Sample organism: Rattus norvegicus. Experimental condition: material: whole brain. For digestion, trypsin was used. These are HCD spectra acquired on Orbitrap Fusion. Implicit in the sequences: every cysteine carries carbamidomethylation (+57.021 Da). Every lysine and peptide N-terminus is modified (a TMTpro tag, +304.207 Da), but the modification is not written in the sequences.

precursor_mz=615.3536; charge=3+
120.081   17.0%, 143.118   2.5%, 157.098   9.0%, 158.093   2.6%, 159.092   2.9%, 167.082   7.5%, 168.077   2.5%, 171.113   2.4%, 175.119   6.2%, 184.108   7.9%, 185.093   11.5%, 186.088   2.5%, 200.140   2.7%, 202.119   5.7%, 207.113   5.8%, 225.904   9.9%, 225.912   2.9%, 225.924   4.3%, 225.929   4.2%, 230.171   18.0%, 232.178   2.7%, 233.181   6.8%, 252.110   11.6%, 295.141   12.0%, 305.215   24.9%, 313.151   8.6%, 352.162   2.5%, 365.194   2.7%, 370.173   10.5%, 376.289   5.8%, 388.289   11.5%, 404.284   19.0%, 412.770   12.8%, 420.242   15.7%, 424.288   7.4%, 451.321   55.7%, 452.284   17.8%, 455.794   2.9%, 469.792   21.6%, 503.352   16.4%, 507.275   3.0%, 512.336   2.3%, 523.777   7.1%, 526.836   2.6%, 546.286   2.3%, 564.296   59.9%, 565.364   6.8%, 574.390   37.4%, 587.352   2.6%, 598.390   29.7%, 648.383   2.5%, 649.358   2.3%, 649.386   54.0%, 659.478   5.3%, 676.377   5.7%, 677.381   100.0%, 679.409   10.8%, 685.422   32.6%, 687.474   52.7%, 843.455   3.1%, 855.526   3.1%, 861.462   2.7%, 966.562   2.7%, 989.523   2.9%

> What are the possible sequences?
1. DSGLPSQGLSFK (99%)

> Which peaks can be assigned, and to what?
immonium F (120.081), internal-PSQ-H2O (295.141), whole tag (305.215), internal-PSQ (313.151), internal-PSQG (370.173), b1 (420.242), y1 (451.321), b2 (507.275), b3-H2O (546.286), b3 (564.296), y2 (598.390), a4 (649.386), b4 (677.381), y3 (685.422), b6-H2O (843.455), y5 (855.526), b6 (861.462), y6-NH3 (966.562), b7 (989.523)